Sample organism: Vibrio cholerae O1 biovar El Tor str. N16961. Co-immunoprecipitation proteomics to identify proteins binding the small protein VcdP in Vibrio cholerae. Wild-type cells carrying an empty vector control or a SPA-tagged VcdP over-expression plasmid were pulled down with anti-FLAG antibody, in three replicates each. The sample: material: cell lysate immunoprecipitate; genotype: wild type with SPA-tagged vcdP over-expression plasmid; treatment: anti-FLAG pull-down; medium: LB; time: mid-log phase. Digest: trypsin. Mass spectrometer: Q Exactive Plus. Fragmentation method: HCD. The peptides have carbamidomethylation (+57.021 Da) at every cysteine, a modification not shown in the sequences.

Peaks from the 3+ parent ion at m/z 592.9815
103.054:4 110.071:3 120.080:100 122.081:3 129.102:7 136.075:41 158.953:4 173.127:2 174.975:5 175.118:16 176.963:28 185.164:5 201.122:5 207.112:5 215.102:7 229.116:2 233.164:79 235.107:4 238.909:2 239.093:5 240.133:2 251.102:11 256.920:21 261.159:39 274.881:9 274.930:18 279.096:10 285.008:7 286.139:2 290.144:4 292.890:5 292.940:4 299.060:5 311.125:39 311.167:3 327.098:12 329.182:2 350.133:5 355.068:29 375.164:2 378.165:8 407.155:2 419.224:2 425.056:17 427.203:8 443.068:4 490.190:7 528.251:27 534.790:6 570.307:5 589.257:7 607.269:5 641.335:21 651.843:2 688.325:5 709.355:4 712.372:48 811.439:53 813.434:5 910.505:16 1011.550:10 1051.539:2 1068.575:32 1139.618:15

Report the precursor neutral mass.
It is 1775.923 Da, since (m/z − 1.00728) × 3 gives that value.

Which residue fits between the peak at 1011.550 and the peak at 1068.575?
Observed difference: 57.025. Matching residue: glycine (G). Residue mass: 57.021.

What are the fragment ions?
{"175.118": "y1 +R", "290.144": "y2 +D", "427.203": "y3 +H", "528.251": "y4 +T", "641.335": "y5 +I", "712.372": "y6 +A", "811.439": "y7 +V", "910.505": "y8 +V", "1011.550": "y9 +T", "1068.575": "y10 +G", "534.790": "y10++", "1139.618": "y11 +A", "570.307": "y11++", "651.843": "y12++ +Y", "261.159": "b2 +FL", "709.355": "b6", "1051.539": "y10-NH3", "233.164": "a2", "173.127": "TV-CO internal", "201.122": "TV internal", "207.112": "YA-CO internal", "215.102": "VD internal", "235.107": "YA internal", "251.102": "DY-CO internal", "279.096": "DY internal", "329.182": "AGTV internal", "350.133": "DYA internal", "378.165": "VDY internal", "407.155": "DYAG internal", "110.071": "imm. H", "120.080": "imm. F", "136.075": "imm. Y"}

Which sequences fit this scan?
* FLVDYAGTVVAITHDR 99%

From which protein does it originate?
Energy-dependent translational throttle protein EttA (ettA, Q9KU31), residues 204 to 219.